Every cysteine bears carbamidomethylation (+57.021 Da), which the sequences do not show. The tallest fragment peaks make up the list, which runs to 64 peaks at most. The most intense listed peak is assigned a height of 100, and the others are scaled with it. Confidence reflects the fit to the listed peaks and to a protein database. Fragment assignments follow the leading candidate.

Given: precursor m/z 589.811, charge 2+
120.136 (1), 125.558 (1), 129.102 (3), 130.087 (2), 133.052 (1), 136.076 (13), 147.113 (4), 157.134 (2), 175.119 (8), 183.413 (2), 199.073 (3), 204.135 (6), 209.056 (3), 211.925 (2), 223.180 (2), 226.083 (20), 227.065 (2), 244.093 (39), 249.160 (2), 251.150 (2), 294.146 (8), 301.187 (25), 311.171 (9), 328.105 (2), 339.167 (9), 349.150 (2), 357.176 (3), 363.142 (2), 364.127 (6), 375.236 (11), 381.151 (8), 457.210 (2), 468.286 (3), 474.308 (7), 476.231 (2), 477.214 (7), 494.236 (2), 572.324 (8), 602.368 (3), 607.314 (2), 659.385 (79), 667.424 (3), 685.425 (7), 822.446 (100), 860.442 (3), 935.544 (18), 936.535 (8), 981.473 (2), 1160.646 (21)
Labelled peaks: imm Y = 136.08; y1 = 175.12; b2-H2O = 226.08; b2-NH3 = 227.07; b2 = 244.09; b3-H2O = 339.17; internal YGQ = 349.15; b3 = 357.18; y3 = 375.24; y4 = 474.31; y5 = 602.37; y6 = 659.39; y7 = 822.45; y8 = 935.54
Candidates, best first:
- ENIYGQVTVR [very strong, 99%]
Modifications: none
Elemental formula: C51H83N15O17
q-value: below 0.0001
Observed mass: 1177.607 Da

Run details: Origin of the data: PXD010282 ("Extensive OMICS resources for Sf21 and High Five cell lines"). The study's record names Spodoptera frugiperda and Trichoplusia ni. Recorded for this sample: strain: High Five; material: cells; extract: tryptic peptides, high pH reversed-phase prefractionated; method: MaxQuant Andromeda peak list, HCD FTMS. Proteolysis: trypsin. The peak lists were processed by MaxQuant, which moves fragments of known charge to their 1+ m/z.